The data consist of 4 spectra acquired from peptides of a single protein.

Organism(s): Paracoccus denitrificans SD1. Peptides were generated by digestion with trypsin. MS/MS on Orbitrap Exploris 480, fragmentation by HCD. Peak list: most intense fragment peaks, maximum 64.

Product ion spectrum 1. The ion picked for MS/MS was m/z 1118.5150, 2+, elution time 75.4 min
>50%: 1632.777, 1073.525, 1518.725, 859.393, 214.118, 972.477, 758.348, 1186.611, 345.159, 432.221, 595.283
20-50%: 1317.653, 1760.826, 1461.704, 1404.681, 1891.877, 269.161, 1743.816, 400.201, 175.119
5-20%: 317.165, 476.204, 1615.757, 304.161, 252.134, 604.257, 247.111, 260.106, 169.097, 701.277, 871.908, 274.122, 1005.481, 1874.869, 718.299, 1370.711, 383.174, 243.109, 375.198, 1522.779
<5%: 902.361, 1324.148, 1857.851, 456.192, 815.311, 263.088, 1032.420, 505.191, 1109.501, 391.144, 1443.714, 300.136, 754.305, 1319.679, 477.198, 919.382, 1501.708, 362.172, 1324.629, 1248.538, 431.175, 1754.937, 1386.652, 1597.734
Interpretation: AAAMMQNGGSMLTLTYYGAER
Probability: 0.99
Ion assignments: 175.119 is y1; 214.118 is b3; 243.109 is int(QN); 260.106 is int(MQ); 263.088 is int(MM); 274.122 is int(AAM); 304.161 is y2; 317.165 is a4; 345.159 is b4; 375.198 is y3; 391.144 is int(MMQ); 432.221 is y4; 476.204 is b5; 505.191 is int(MMQN); 595.283 is y5; 604.257 is b6; 701.277 is b7-NH3; 718.299 is b7; 758.348 is y6; 815.311 is b9-NH3; 859.393 is y7; 871.908 is y16-H2O++; 919.382 is b10; 972.477 is y8; 1073.525 is y9; 1109.501 is prec-H2O++; 1186.611 is y10; 1317.653 is y11; 1404.681 is y12; 1461.704 is y13; 1501.708 is y14-NH3; 1518.725 is y14; 1632.777 is y15; 1760.826 is y16; 1891.877 is y17

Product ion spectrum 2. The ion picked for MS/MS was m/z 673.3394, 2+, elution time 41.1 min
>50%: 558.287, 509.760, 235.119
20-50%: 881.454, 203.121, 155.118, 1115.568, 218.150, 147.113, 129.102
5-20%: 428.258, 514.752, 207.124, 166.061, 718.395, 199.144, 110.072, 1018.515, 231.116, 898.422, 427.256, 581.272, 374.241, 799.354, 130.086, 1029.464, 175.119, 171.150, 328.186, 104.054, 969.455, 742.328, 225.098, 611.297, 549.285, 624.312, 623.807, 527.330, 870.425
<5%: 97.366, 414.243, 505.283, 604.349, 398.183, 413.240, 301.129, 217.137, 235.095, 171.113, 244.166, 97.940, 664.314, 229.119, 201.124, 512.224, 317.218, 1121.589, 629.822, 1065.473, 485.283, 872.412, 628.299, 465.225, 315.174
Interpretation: VMPHYNVMGVAK
Probability: 0.99
Ion assignments: 104.054 is immonium M; 110.072 is immonium H; 129.102 is y1-H2O; 130.086 is y1-NH3; 147.113 is y1; 171.113 is int(VA); 201.124 is y2-NH3; 203.121 is a2; 207.124 is int(PH-CO); 218.150 is y2; 231.116 is b2; 235.119 is int(PH); 301.129 is int(HY); 317.218 is y3; 374.241 is y4; 398.183 is int(PHY); 465.225 is b4; 505.283 is y5; 509.760 is y9++; 512.224 is int(PHYN); 558.287 is y10++; 604.349 is y6; 611.297 is int(PHYNV); 623.807 is y11++; 624.312 is y11++ iso1; 718.395 is y7; 742.328 is b6; 881.454 is y8; 1018.515 is y9; 1029.464 is b9; 1115.568 is y10

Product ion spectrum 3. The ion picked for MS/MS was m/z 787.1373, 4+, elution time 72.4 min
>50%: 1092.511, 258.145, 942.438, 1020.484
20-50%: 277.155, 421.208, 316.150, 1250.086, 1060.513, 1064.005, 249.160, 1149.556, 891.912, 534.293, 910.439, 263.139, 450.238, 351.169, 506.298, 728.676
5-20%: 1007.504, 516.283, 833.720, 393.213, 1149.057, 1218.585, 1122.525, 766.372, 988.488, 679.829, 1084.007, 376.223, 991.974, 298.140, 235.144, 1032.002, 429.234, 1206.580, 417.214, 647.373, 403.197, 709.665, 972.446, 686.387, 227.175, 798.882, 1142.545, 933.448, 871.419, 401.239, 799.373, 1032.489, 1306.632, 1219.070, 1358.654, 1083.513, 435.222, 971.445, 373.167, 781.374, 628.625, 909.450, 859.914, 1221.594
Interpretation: SAVYLLSDLGSGVTGETHHVDSGYHIVGM[+15.9949]K
Probability: 0.99
Ion assignments: 227.175 is int(LL); 235.144 is int(VY-CO); 249.160 is int(YL-CO); 258.145 is b3; 263.139 is int(VY); 277.155 is int(YL); 298.140 is int(LSD-H2O); 316.150 is int(LSD); 351.169 is y3; 376.223 is int(VYL); 393.213 is a4; 403.197 is b4-H2O; 417.214 is int(IVGM[+15.9949]); 421.208 is b4; 429.234 is int(LLSD); 450.238 is y4; 506.298 is a5; 516.283 is b5-H2O; 534.293 is b5; 628.625 is y17+++; 647.373 is b6; 679.829 is y12++; 709.665 is y20+++; 728.676 is y21+++; 766.372 is y22+++; 798.882 is y14++; 833.720 is y24+++; 859.914 is y16-CH4SO++; 871.419 is y25+++; 891.912 is y16++; 910.439 is y17-CH4SO++; 942.438 is y17++; 988.488 is y19-CH4SO++; 991.974 is y18++; 1007.504 is y9; 1020.484 is y19++; 1032.002 is y20-CH4SO++; 1060.513 is y21-CH4SO++; 1064.005 is y20++; 1083.513 is y21-H2O++; 1084.007 is y21-NH3++; 1092.511 is y21++; 1122.525 is y10; 1149.057 is y22++; 1149.556 is y22++ iso1; 1221.594 is y11; 1250.086 is y24++; 1306.632 is y25++; 1358.654 is y12

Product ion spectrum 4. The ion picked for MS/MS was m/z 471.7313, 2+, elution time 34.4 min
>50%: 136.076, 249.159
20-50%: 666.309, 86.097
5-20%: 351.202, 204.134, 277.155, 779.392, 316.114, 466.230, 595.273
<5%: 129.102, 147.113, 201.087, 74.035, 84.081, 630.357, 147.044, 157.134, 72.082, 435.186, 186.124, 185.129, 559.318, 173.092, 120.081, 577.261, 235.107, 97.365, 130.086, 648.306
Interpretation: YLAEDFGK
Probability: 0.99
Ion assignments: 84.081 is immonium K-NH3; 86.097 is immonium L/I; 120.081 is immonium F; 129.102 is y1-H2O; 130.086 is y1-NH3; 136.076 is immonium Y; 147.113 is y1; 157.134 is int(LA-CO); 173.092 is int(AE-CO); 185.129 is int(LA); 186.124 is y2-H2O; 201.087 is int(AE); 204.134 is y2; 249.159 is a2; 277.155 is b2; 316.114 is int(AED); 351.202 is y3; 466.230 is y4; 577.261 is y5-H2O; 595.273 is y5; 666.309 is y6; 779.392 is y7

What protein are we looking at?
Enoyl-[acyl-carrier-protein] reductase [NADH] (Pden_0857, A1B0C5).

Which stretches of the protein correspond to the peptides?
AAAMMQNGGSMLTLTYYGAER (136-156), VMPHYNVMGVAK (157-168), YLAEDFGK (177-184), SAVYLLSDLGSGVTGETHHVDSGYHIVGMK (233-262).

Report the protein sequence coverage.
In residues: 71 of 275, or 26%.